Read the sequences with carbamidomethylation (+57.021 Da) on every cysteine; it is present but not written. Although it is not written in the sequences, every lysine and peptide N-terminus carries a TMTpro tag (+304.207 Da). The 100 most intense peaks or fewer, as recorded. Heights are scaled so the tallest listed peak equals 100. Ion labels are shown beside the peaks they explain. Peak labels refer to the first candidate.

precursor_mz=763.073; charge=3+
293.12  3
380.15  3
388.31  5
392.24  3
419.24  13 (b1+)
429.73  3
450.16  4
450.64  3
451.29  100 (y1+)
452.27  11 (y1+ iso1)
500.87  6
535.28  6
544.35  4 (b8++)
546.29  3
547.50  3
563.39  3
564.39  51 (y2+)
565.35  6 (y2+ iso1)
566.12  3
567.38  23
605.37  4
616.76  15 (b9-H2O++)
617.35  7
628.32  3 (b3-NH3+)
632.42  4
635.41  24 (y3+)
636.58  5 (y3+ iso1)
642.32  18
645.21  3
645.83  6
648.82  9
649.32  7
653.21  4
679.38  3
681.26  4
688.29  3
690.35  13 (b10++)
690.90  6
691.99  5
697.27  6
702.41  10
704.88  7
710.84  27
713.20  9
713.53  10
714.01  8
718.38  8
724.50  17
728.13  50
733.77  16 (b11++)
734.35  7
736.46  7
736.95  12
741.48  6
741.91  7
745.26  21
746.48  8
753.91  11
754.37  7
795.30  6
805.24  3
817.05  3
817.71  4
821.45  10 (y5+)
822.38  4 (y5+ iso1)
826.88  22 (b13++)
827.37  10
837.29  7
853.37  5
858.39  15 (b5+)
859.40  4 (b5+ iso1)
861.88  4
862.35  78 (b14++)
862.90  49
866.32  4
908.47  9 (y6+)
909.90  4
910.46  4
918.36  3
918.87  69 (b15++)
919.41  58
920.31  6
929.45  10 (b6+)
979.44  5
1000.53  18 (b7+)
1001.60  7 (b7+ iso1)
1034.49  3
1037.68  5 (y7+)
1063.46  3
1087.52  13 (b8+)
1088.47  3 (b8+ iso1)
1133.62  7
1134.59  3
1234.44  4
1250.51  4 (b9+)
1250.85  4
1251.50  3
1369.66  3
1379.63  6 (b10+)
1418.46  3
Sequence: NPENVAASYESGEALK
Chance of being right: 99%
Could also be: none found
Modified residues: only the fixed ones
Formula: C87[13C]14H161N21[15N]4O34
Explained intensity: 47%
Protein match: Uncharacterized protein (KY5_2737, A0A291Q8E5)
Position in protein: 169-184
Measured neutral mass: 2286.197 Da
Residues the ladder does not order: P2-V5, G12-E13

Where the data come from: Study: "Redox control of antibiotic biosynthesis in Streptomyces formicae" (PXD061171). Sample origin: Streptomyces formicae. Experimental condition: material: whole-cell biomass; medium: SFM agar; time: 5 days growth. Cleavage enzyme: trypsin. These are CID spectra acquired on Orbitrap Eclipse. The fragment scans are low resolution (about ±0.5 m/z).